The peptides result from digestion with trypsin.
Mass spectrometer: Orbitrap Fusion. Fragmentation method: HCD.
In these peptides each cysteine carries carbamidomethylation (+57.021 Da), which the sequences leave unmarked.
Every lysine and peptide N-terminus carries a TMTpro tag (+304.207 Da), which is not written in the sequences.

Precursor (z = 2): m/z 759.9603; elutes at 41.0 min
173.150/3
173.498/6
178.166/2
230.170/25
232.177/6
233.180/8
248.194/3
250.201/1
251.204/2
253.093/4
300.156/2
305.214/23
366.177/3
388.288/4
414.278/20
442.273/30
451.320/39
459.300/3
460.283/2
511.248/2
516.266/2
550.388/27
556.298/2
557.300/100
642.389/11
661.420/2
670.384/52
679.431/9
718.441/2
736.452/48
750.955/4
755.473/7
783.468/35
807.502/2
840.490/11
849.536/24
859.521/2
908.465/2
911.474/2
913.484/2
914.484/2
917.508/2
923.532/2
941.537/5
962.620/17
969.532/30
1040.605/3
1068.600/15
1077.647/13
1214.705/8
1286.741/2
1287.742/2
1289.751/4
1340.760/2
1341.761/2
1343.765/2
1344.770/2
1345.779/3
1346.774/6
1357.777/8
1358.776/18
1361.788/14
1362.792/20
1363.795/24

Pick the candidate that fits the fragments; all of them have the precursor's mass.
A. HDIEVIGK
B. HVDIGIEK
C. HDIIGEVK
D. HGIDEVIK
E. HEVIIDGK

Candidate C: HDIIGEVK. Ion types: b and y; matched: 8 for A, 4 for B, 14 for C, 4 for D and 8 for E.

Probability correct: 0.99
Fragment ions: IGE internal (300.156); intact tag (305.214); a1 (414.278); b1 (442.273); y1 (451.320); y2 (550.388); b2 (557.300); a3 (642.389); y3-H2O (661.420); b3 (670.384); y3 (679.431); y4-H2O (718.441); y4 (736.452); precursor-H2O^2 (750.955); a4 (755.473); b4 (783.468); b5 (840.490); y5 (849.536); a6 (941.537); y6 (962.620); b6 (969.532); a7 (1040.605); b7 (1068.600); y7 (1077.647)